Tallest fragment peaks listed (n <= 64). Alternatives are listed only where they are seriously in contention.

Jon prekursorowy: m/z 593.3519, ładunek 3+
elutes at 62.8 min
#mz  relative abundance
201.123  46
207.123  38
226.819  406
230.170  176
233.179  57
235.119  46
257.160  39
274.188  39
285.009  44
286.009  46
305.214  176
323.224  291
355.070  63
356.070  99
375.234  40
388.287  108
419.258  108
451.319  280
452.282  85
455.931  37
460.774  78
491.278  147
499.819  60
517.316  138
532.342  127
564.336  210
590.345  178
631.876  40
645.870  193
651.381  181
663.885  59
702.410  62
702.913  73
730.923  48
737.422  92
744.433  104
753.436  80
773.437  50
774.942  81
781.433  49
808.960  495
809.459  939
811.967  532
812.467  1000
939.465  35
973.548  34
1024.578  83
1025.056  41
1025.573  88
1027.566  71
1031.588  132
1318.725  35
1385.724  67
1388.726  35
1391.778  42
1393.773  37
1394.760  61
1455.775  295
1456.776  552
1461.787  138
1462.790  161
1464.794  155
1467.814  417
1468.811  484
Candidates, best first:
1. [+304.2071]-FNK[+304.2071]EYLTVR | 90%
Calculated mass: 1777.0384 Da | Explained intensity: 12% | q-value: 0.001 | Protein match: Uncharacterized protein (Bd1948, Q6MLQ9) | Location: 320-328 | Order not shown by the fragments: N2-K3, V8-R9
Fragment assignments:
257.160 → y(2)-NH3
274.188 → y(2)
305.214 → cleaved tag
375.234 → y(3)
452.282 → b(1)
499.819 → b(3)++
564.336 → b(4)++
645.870 → b(5)++
651.381 → y(5)
663.885 → y(8)++
702.410 → b(6)++
702.913 → b(6)++ 13C

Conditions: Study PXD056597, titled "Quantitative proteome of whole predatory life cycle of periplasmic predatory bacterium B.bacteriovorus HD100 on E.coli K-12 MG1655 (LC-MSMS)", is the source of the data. The sample was obtained from Bdellovibrio bacteriovorus HD100. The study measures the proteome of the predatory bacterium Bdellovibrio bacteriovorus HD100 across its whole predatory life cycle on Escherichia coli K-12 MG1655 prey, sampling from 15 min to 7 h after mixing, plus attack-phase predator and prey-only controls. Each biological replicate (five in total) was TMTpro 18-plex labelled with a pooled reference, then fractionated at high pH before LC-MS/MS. Conditions of this sample: strain: HD100 and K-12 MG1655; material: cell pellet; genotype: wild type; medium: Ca/HEPES buffer. Protein digestion was performed with trypsin. Measured on Orbitrap Fusion Lumos.